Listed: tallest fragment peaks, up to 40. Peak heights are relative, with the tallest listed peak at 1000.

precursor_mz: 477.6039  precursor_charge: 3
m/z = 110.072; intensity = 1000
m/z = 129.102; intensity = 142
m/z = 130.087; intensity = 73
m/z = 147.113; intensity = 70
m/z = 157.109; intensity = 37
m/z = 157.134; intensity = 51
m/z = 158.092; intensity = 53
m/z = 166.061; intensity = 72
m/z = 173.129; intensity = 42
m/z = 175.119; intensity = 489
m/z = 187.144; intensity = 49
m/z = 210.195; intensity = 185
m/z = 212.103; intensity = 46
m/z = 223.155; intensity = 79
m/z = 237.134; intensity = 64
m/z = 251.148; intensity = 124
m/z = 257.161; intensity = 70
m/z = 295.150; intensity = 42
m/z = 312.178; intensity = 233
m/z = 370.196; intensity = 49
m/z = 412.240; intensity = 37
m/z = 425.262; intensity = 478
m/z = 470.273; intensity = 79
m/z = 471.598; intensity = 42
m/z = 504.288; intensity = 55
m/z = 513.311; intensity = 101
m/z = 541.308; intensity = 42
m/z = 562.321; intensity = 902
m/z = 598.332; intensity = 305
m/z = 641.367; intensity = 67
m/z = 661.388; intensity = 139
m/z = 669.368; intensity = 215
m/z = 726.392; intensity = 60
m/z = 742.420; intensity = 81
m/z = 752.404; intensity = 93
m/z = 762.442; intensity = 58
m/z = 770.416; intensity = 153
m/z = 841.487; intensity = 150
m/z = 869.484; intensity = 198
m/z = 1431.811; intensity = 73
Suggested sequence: RLEAAGATVHLHR (0.99)
Modified residues: none
Calculated monoisotopic mass: 1429.7902 Da
Precursor mass error: -0.3 ppm
Matched intensity: 79%
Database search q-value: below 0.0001
Taxon: Bacillus subtilis
Neutral mass: 1429.790 Da
Peak identities:
m/z = 110.072; intensity = 1000; id = Imm-H
m/z = 129.102; intensity = 142; id = n/a
m/z = 130.087; intensity = 73; id = n/a
m/z = 147.113; intensity = 70; id = n/a
m/z = 157.109; intensity = 37; id = y1-H2O
m/z = 157.134; intensity = 51; id = n/a
m/z = 158.092; intensity = 53; id = y1-NH3
m/z = 166.061; intensity = 72; id = n/a
m/z = 173.129; intensity = 42; id = n/a
m/z = 175.119; intensity = 489; id = y1
m/z = 187.144; intensity = 49; id = n/a
m/z = 210.195; intensity = 185; id = n/a
m/z = 212.103; intensity = 46; id = n/a
m/z = 223.155; intensity = 79; id = n/a
m/z = 237.134; intensity = 64; id = int VH
m/z = 251.148; intensity = 124; id = n/a
m/z = 257.161; intensity = 70; id = n/a
m/z = 295.150; intensity = 42; id = y2-NH3
m/z = 312.178; intensity = 233; id = y2
m/z = 370.196; intensity = 49; id = n/a
m/z = 412.240; intensity = 37; id = n/a
m/z = 425.262; intensity = 478; id = y3
m/z = 470.273; intensity = 79; id = b4
m/z = 471.598; intensity = 42; id = precursor-H2O+++
m/z = 504.288; intensity = 55; id = n/a
m/z = 513.311; intensity = 101; id = a5
m/z = 541.308; intensity = 42; id = b5
m/z = 562.321; intensity = 902; id = y4
m/z = 598.332; intensity = 305; id = b6
m/z = 641.367; intensity = 67; id = n/a
m/z = 661.388; intensity = 139; id = y5
m/z = 669.368; intensity = 215; id = b7
m/z = 726.392; intensity = 60; id = n/a
m/z = 742.420; intensity = 81; id = a8
m/z = 752.404; intensity = 93; id = b8-H2O
m/z = 762.442; intensity = 58; id = y6
m/z = 770.416; intensity = 153; id = b8
m/z = 841.487; intensity = 150; id = a9
m/z = 869.484; intensity = 198; id = b9
m/z = 1431.811; intensity = 73; id = n/a

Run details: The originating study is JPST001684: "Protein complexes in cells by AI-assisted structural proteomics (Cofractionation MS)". The sample originates from Bacillus subtilis subsp. subtilis str. 168. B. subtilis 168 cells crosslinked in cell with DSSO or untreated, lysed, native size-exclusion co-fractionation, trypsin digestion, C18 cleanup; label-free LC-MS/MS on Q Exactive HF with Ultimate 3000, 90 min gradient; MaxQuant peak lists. Sample conditions: strain: 168. Digest: trypsin.